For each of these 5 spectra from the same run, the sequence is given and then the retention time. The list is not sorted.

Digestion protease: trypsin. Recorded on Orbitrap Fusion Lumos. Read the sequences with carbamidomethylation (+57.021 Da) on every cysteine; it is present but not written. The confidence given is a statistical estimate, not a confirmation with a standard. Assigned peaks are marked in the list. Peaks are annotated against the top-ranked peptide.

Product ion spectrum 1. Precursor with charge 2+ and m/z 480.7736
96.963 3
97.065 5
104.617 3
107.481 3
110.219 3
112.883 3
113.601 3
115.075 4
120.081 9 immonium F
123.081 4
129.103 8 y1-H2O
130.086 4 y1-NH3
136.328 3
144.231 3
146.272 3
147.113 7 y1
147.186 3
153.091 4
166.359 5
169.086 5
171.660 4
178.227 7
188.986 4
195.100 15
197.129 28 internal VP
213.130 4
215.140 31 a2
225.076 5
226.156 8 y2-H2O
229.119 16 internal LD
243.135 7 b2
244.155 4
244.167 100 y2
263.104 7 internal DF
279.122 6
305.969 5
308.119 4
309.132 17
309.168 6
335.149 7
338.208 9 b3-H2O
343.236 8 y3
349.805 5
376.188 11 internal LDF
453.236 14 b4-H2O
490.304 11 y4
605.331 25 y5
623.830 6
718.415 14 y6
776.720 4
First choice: ELLDFVPK [0.99]
Recorded at 64.3 min

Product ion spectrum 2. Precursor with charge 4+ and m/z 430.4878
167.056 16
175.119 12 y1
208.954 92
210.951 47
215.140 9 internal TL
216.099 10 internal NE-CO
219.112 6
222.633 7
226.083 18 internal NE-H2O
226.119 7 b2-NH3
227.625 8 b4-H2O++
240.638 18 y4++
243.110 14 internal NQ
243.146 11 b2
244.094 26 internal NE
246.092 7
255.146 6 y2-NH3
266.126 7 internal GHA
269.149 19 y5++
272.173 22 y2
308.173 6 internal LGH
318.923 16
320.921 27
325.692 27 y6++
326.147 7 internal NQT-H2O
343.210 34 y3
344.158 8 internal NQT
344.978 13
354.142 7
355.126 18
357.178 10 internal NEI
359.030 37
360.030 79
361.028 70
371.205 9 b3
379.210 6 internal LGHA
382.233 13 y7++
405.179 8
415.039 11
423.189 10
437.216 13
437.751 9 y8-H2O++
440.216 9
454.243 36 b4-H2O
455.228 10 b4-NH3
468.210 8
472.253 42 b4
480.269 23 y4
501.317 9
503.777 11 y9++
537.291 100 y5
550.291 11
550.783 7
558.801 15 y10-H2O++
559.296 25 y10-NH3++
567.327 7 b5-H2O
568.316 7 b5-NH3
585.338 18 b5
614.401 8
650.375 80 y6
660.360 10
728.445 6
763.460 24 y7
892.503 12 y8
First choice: KNQTLQNEILGHAPR [0.99]
Recorded at 43.1 min

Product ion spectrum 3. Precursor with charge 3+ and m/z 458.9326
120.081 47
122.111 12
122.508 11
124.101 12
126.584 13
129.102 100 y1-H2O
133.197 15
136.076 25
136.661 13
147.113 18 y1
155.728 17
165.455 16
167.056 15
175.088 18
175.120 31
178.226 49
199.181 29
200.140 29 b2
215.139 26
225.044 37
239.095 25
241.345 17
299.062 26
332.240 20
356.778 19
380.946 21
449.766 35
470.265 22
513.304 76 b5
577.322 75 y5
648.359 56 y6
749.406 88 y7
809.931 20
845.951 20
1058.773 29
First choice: AKEALITASETLK [0.99]
Recorded at 43.2 min

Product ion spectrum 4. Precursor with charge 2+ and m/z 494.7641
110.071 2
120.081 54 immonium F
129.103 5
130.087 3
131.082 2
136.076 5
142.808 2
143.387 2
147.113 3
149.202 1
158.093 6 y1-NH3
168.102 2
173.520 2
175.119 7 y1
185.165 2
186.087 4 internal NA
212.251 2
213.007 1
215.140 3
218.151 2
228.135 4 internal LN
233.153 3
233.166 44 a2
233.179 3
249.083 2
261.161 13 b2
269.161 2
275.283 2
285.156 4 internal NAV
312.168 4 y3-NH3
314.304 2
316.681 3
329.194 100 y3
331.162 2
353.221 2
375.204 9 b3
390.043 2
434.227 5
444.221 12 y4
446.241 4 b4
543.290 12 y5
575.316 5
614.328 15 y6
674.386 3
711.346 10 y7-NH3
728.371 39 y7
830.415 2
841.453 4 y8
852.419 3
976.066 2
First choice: FLNAVDPGR [0.99]
Recorded at 45.2 min

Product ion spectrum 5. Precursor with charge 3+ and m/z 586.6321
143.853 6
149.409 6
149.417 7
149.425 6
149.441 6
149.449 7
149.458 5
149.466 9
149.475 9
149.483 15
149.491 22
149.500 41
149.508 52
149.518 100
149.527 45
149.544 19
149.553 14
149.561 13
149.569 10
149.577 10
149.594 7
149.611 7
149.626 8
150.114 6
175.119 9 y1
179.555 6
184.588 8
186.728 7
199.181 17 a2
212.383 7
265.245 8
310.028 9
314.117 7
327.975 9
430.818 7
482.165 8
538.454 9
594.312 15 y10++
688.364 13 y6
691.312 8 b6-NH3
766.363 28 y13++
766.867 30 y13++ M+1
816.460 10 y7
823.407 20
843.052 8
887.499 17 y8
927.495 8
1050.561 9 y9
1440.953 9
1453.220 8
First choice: LIDNDHYAKEEIAAR [0.99]
Recorded at 36.1 min